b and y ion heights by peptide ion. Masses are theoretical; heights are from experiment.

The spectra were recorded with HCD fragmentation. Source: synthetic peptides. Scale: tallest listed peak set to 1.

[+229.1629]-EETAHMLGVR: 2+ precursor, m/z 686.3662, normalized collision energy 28
- 549.7762[1.00] (b(8)++)
- 175.1190[0.98] (y(1))
- 884.4771[0.69] (y(8))
- 488.2554[0.64] (b(2))
- 599.3104[0.53] (b(9)++)
- 464.7234[0.51] (b(6)++)
- 359.2128[0.48] (b(1))
- 399.2032[0.48] (b(5)++)
- 660.3402[0.40] (b(4))
- 1197.6135[0.40] (b(9))
- 1013.5197[0.39] (y(9))
- 797.3991[0.34] (b(5))
- 712.3923[0.32] (y(6))
- 928.4396[0.30] (b(6))
- 521.2654[0.23] (b(7)++)
- 331.2088[0.20] (y(3))
- 589.3031[0.20] (b(3))
- 1041.5237[0.19] (b(7))
- 1098.5452[0.17] (b(8))
- 783.4294[0.14] (y(7))
- 444.2929[0.12] (y(4))

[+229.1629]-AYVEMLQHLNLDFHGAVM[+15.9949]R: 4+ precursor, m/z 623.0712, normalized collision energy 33
- 828.9345[1.00] (b(12)++)
- 417.2080[0.77] (y(7)++)
- 549.2814[0.76] (y(5))
- 692.3817[0.67] (b(4))
- 823.4221[0.55] (b(5))
- 343.6738[0.45] (y(6)++)
- 601.3155[0.34] (b(8)++)
- 713.3564[0.28] (y(12)++)
- 714.8790[0.27] (b(10)++)
- 644.8270[0.25] (y(11)++)
- 1064.5648[0.23] (b(7))
- 657.8575[0.22] (b(9)++)
- 902.4687[0.20] (b(13)++)
- 475.9067[0.19] (y(12)+++)
- 563.3391[0.19] (b(3))
- 588.2849[0.19] (y(10)++)
- 936.5062[0.19] (b(6))
- 464.2707[0.13] (b(2))
- 771.4210[0.11] (b(11)++)
- 175.1190[0.07] (y(1))
- 492.2599[0.07] (y(4))
- 686.3403[0.07] (y(6))
- 777.3857[0.07] (y(13)++)
- 833.4087[0.07] (y(7))
- 531.2635[0.06] (y(9)++)
- 556.2876[0.06] (y(14)+++)
- 599.9678[0.06] (y(15)+++)
- 647.6678[0.06] (b(14)+++)
- 301.2073[0.05] (b(1))
- 421.2228[0.05] (y(3))
- 666.6750[0.05] (b(15)+++)
- 690.3541[0.05] (b(16)+++)
- 833.9277[0.04] (y(14)++)
- 948.4356[0.04] (y(8))
- 322.1544[0.02] (y(2))
- 723.3768[0.02] (b(17)+++)

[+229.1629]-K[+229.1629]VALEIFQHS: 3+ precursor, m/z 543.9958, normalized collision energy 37
- 500.3338[1.00] (b(5)++)
- 556.8758[0.61] (b(6)++)
- 630.4100[0.21] (b(7)++)
- 243.1088[0.18] (y(2))
- 435.8125[0.11] (b(4)++)
- 379.2704[0.10] (b(3)++)
- 694.4393[0.10] (b(8)++)
- 999.6603[0.08] (b(5))
- 294.2177[0.04] (b(1)++)
- 343.7519[0.04] (b(2)++)
- 1112.7444[0.03] (b(6))
- 1259.8127[0.02] (b(7))
- 587.4281[0.01] (b(1))
- 757.5336[0.01] (b(3))
- 870.6177[0.01] (b(4))

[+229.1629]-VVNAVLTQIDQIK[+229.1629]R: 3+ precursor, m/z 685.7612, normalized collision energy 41
- 613.3871[1.00] (b(4))
- 387.2634[0.82] (y(4)++)
- 712.4555[0.80] (b(5))
- 329.2386[0.64] (b(1))
- 542.3500[0.54] (b(3))
- 175.1190[0.36] (y(1))
- 428.3070[0.30] (b(2))
- 825.5396[0.30] (b(6))
- 1230.7367[0.30] (y(8))
- 773.5195[0.28] (y(4))
- 864.0225[0.27] (y(13)++)
- 1343.8208[0.25] (y(9))
- 814.4883[0.21] (y(12)++)
- 888.5464[0.19] (y(5))
- 672.4141[0.15] (y(9)++)
- 1001.6305[0.15] (y(6))
- 1129.6891[0.14] (y(7))
- 757.4668[0.13] (y(11)++)
- 926.5872[0.13] (b(7))
- 941.0823[0.13] (b(13)++)
- 615.8720[0.12] (y(8)++)
- 721.9482[0.11] (y(10)++)
- 1442.8893[0.09] (y(10))
- 1282.7568[0.08] (b(10))
- 1054.6458[0.07] (b(8))
- 532.3768[0.06] (y(2))
- 565.3481[0.06] (y(7)++)
- 444.7769[0.05] (y(5)++)
- 501.3189[0.05] (y(6)++)
- 645.4609[0.05] (y(3))
- 1513.9264[0.05] (y(11))
- 1627.9692[0.04] (y(12))
- 323.2341[0.03] (y(3)++)
- 266.6920[0.02] (y(2)++)
- 1167.7299[0.02] (b(9))
- 1727.0377[0.02] (y(13))
- 1410.8154[0.01] (b(11))

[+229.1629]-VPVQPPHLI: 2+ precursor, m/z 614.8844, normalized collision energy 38
- 653.4184[1.00] (b(4))
- 329.2386[0.53] (b(1))
- 576.3504[0.40] (y(5))
- 492.7950[0.34] (b(7)++)
- 525.3598[0.32] (b(3))
- 479.2976[0.14] (y(4))
- 382.2449[0.08] (y(3))
- 900.5302[0.06] (y(8))
- 549.3371[0.04] (b(8)++)
- 245.1860[0.03] (y(2))
- 426.2914[0.03] (b(2))
- 750.4711[0.02] (b(5))
- 984.5828[0.01] (b(7))

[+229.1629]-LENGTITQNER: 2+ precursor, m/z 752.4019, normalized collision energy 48
- 175.1190[1.00] (y(1))
- 343.2543[0.61] (b(1))
- 472.2969[0.44] (b(2))
- 643.3613[0.42] (b(4))
- 744.4089[0.38] (b(5))
- 586.3398[0.23] (b(3))
- 304.1616[0.16] (y(2))
- 418.2045[0.12] (y(3))
- 546.2631[0.08] (y(4))
- 647.3107[0.08] (y(5))
- 324.1590[0.07] (y(5)++)
- 760.3948[0.04] (y(6))
- 857.4930[0.04] (b(6))
- 581.2784[0.03] (y(10)++)
- 918.4639[0.03] (y(8))
- 1032.5068[0.03] (y(9))